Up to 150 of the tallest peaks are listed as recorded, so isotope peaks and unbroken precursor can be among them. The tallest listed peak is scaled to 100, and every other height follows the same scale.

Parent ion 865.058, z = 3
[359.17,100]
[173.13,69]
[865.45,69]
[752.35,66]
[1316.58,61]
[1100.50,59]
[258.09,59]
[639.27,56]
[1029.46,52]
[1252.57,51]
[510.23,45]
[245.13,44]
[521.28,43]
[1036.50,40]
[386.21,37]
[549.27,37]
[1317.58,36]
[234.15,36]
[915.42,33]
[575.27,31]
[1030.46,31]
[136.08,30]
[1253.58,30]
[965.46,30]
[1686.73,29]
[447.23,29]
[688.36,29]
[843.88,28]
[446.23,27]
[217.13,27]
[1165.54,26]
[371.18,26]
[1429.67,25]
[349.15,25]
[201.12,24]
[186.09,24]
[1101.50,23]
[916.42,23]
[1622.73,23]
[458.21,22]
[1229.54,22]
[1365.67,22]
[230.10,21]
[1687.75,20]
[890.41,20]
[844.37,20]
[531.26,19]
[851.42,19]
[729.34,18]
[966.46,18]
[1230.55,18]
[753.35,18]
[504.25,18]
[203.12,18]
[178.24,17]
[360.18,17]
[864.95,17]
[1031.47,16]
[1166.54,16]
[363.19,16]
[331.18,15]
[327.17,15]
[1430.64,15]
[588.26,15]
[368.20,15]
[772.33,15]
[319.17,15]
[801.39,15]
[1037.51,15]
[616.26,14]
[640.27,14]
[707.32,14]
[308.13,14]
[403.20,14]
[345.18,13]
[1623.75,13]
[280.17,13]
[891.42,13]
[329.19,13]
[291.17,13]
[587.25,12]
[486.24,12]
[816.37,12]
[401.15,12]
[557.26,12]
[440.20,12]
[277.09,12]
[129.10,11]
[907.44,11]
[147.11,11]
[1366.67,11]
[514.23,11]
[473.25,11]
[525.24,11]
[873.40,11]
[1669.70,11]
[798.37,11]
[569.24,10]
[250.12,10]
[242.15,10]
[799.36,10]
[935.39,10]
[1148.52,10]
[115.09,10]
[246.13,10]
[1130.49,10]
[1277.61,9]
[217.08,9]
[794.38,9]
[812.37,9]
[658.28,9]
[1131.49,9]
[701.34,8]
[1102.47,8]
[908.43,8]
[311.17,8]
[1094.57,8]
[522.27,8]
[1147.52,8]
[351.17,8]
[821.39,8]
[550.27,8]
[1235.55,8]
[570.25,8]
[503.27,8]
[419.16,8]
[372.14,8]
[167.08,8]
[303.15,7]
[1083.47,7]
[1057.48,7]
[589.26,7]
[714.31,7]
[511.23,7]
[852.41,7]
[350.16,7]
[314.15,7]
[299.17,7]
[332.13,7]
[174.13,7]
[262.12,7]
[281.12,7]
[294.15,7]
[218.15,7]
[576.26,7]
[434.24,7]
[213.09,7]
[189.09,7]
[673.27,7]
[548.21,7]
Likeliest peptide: SLQGYPFNPC(cam)LSEANYLEM(ox)ESK, almost certain
Modified residues: carbamidomethylation on C10 and oxidation on M19
Formula: C113H169N27O39S2
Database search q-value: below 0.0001
Residues whose order the peaks leave open: S1-L2, P6-N8, P9-C10
Fragment matches: 129.10 y1-H2O, 136.08 immonium Y, 147.11 y1, 173.13 a2, 174.13 a2+i, 186.09 int. QG, 189.09 int. SE-CO, 201.12 b2, 217.08 int. SE, 217.13 int. PF-CO, 230.10 int. PC(cam)-CO, 234.15 y2, 242.15 int. LQ, 245.13 int. PF, 258.09 int. PC(cam), 262.12 int. FN, 277.09 int. EM(ox), 299.17 int. LQG, 311.17 b3-H2O, 329.19 b3, 345.18 y3-H2O, 349.15 int. QGY, 359.17 int. PFN, 360.18 int. PFN+i, 363.19 y3, 368.20 b4-H2O, 371.18 int. PC(cam)L, 372.14 int. NPC(cam), 386.21 b4, 446.23 y4-CH4SO, 458.21 y7(2+), 510.23 y4, 511.23 y4+i, 521.28 a5, 531.26 b5-H2O, 549.27 b5, 550.27 b5+i, 575.27 y5-CH4SO, 587.25 int. PC(cam)LSE, 616.26 int. PFNPC(cam), 639.27 y5, 640.27 y5+i, 688.36 y6-CH4SO, 729.34 int. PFNPC(cam)L, 752.35 y6, 753.35 y6+i, 843.88 y14(2+), 844.37 y14(2+)+i, 851.42 y7-CH4SO, 890.41 b8-NH3, 907.44 b8, 908.43 b8+i, 915.42 y7, 916.42 y7+i, 965.46 y8-CH4SO, 966.46 y8-CH4SO+i, 1029.46 y8, 1030.46 y8+i, 1031.47 y8+2i, 1036.50 y9-CH4SO, 1037.51 y9-CH4SO+i, 1083.47 y9-NH3, 1100.50 y9, 1101.50 y9+i, 1165.54 y10-CH4SO, 1166.54 y10-CH4SO+i, 1229.54 y10, 1230.55 y10+i, 1252.57 y11-CH4SO, 1253.58 y11-CH4SO+i, 1277.61 b11, 1316.58 y11, 1317.58 y11+i, 1365.67 y12-CH4SO, 1366.67 y12-CH4SO+i, 1429.67 y12

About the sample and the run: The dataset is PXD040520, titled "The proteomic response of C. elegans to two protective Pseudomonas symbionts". In terms of species, the sample is from Caenorhabditis elegans. Recorded for this sample: material: whole body; genotype: wild type; treatment: Pseudomonas lurida MYb11; time: 12 h post L4 (young adult); medium: peptone-free medium plates. The proteins had been digested by trypsin. Fragment spectra were generated by HCD and measured on Orbitrap Fusion Lumos.